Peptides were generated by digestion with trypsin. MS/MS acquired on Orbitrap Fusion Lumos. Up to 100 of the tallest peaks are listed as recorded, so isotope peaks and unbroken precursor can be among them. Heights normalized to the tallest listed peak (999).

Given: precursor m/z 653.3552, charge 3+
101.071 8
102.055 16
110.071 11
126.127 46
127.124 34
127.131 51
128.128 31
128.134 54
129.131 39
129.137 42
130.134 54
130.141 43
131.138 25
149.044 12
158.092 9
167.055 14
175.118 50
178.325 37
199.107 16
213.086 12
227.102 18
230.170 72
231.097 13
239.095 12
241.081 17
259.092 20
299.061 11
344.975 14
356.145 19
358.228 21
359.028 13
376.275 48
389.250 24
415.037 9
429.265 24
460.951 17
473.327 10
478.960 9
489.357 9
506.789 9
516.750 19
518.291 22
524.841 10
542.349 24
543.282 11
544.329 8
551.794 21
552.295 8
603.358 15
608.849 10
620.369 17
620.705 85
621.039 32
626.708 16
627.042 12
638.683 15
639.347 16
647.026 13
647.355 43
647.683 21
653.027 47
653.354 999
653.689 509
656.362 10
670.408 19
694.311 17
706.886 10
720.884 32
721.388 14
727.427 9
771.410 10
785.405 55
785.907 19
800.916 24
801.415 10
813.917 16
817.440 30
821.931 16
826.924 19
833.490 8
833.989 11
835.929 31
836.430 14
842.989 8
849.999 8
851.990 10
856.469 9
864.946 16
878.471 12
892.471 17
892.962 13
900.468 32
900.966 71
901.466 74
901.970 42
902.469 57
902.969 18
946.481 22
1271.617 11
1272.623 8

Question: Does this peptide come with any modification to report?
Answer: The answer is yes: a TMT 6/10/11-plex tag on the N-terminus.

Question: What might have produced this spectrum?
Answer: (tmt)-QALQGEREGLEETLR
Chance of being right: 0.99
Competing matches: nothing close

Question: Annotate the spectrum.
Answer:
101.071,Imm-Q
102.055,Imm-E
126.127,reporter ion
127.124,reporter ion
127.131,reporter ion
128.128,reporter ion
128.134,reporter ion
129.131,reporter ion
129.137,reporter ion
130.134,reporter ion
130.141,reporter ion
131.138,reporter ion
158.092,y1-NH3
175.118,y1
230.170,cleaved tag
358.228,b1
389.250,y3
429.265,b2
506.789,b7 2+
518.291,y4
542.349,b3
543.282,y9-NH3 2+
551.794,y9 2+
552.295,y9 2+ isotope
647.355,prec-H2O 3+
653.354,prec 3+
653.689,prec 3+ isotope
656.362,b10 2+
670.408,b4
720.884,b11 2+
721.388,b11 2+ isotope
727.427,b5
785.405,b12 2+
785.907,b12 2+ isotope
800.916,y14 2+
801.415,y14 2+ isotope
817.440,y7
826.924,b13-H2O 2+
835.929,b13 2+
836.430,b13 2+ isotope
856.469,b6
892.471,b14 2+
946.481,y8
1271.617,y11-NH3
1272.623,y11-NH3 isotope

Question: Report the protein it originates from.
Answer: Neurofilament light polypeptide (Nefl, P08551), residues 158 to 172.

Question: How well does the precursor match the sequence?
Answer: Expected m/z 653.3550; deviation +0.3 ppm.

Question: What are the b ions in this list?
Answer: b1, b2, b3, b4, b5, b6, b7, b10, b11, b12, b13 and b14.

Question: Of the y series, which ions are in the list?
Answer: y1, y3, y4, y7, y8, y9 and y14.